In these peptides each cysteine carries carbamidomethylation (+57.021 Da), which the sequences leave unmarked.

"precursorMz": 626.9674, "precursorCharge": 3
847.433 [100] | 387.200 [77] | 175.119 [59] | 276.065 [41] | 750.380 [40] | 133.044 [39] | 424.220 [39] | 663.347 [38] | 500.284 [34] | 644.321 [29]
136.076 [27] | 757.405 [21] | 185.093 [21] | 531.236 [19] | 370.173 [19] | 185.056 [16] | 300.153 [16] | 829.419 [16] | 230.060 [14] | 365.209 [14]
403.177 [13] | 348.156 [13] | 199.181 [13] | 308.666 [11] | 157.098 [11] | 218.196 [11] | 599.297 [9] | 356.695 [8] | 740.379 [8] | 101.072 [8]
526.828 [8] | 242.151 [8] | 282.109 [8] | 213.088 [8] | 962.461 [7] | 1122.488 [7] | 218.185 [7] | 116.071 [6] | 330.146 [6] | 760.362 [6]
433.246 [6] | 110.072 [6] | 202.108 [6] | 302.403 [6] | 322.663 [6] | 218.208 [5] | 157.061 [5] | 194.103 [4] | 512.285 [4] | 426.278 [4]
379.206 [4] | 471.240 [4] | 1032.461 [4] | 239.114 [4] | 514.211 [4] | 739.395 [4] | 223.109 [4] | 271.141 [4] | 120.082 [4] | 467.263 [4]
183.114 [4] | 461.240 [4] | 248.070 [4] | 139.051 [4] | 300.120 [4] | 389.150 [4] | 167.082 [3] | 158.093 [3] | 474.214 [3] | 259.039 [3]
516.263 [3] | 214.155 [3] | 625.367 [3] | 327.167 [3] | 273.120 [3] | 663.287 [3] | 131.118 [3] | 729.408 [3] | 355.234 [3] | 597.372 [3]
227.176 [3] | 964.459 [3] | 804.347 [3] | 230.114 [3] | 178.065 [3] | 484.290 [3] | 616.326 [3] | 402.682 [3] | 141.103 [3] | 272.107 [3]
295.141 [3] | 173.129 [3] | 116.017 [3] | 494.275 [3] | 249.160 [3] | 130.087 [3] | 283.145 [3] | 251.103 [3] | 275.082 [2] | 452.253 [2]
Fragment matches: 175.119 = y1 +R; 387.200 = y3 +PD; 194.103 = y3++; 500.284 = y4 +I; 663.347 = y5 +Y; 750.380 = y6 +S; 847.433 = y7 +P; 424.220 = y7++; 962.461 = y8 +D; 1122.488 = y9 +C; 403.177 = b2 +CK[+114.0429]; 531.236 = b3 +Q; 644.321 = b4 +L; 322.663 = b4++; 757.405 = b5 +I; 379.206 = b5++; 1032.461 = b7 +CD; 158.093 = y1-NH3; 273.120 = y2-NH3; 370.173 = y3-NH3; 829.419 = y7-H2O; 514.211 = b3-NH3; 739.395 = b5-H2O; 740.379 = b5-NH3; 133.044 = a1; 616.326 = a4; 729.408 = a5; 157.098 = PS-CO internal; 167.082 = PS-H2O internal; 185.093 = PS internal; 199.181 = LI-CO internal; 213.088 = DP internal; 214.155 = QL-CO internal; 223.109 = SY-CO internal; 227.176 = LI internal; 242.151 = QL internal; 248.070 = CD-CO internal; 251.103 = SY internal; 276.065 = CD internal; 282.109 = DPS-H2O internal; 300.120 = DPS internal; 330.146 = PSY-H2O internal; 348.156 = PSY internal; 355.234 = QLI internal; 389.150 = ICD internal; 461.240 = PSYI internal; 484.290 = K[+114.0429]QL internal; 597.372 = K[+114.0429]QLI internal; 101.072 = Q immonium; 136.076 = Y immonium
Sequences that fit: {"CK[+114.0429]QLICDPSYIPDR": "confident"}
Modified residues: a diglycine remnant of ubiquitin on K2
Elemental formula: C79H127N23O26S2
Matched intensity: 76%
Protein: Rab GDP dissociation inhibitor alpha (GDI1, P31150)
Protein positions: 277-290
Protein's organism: Homo sapiens
Neutral mass: 1877.880 Da
Stretches of unproven order: C1-K2, P12-D13

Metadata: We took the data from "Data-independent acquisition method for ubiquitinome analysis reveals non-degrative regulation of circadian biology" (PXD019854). Sample source (organism): Homo sapiens. Recorded for this sample: strain: U2OS; material: cells; treatment: MG132 (proteasome inhibitor); dose: 10 µM; time: 4 h; medium: DMEM with 10% fetal bovine serum; extract: diGly (K-ε-GG) antibody enrichment; fraction: pool P2. Digestion enzyme: trypsin. Fragmentation by HCD; spectra measured on Q Exactive.